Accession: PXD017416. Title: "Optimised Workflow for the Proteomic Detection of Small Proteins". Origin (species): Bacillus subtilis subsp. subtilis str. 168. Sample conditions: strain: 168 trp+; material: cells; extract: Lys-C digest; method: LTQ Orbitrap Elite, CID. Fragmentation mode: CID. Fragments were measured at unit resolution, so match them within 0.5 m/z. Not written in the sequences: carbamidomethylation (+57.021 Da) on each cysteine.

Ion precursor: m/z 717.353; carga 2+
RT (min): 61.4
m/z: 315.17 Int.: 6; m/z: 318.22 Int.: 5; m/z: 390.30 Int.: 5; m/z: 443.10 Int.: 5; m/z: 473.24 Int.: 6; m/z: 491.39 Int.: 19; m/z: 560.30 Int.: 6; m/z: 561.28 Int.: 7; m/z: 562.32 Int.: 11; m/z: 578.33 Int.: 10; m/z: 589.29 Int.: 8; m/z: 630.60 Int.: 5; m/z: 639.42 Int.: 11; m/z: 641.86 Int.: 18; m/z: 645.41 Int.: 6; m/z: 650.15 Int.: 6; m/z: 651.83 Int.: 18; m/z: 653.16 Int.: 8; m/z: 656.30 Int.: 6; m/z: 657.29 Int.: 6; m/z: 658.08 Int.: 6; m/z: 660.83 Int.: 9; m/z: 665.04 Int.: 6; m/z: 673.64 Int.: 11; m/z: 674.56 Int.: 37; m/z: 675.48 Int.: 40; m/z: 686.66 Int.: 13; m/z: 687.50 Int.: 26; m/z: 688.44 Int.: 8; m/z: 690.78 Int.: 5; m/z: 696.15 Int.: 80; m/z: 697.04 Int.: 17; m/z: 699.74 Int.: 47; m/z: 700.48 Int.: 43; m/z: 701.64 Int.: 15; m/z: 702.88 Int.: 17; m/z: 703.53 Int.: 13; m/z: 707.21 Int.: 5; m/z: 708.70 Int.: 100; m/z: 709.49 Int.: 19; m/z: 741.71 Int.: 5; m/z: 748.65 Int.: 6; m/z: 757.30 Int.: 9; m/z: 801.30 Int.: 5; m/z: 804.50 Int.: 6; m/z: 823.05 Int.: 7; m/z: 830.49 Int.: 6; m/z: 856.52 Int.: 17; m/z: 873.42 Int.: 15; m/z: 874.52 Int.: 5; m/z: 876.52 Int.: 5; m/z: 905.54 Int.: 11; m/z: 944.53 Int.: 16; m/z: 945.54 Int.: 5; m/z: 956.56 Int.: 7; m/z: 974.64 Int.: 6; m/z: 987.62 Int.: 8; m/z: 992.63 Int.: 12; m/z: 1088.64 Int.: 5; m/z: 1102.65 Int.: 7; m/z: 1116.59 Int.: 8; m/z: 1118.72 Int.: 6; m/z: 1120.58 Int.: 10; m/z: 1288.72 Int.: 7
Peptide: [+43.0058]-ICNRVAVMENGK, 65%
Neutral mass: 1432.691 Da
Labelled peaks: y3 = 318.22 | y5 = 578.33 | y11++ = 639.42 | b6 = 757.30 | b7 = 856.52 | b8 = 987.62 | b9 = 1116.59 | y5-H2O = 560.30 | y5-NH3 = 561.28 | y8-NH3 = 830.49 | a9 = 1088.64 | precursor-H2O++ = 708.70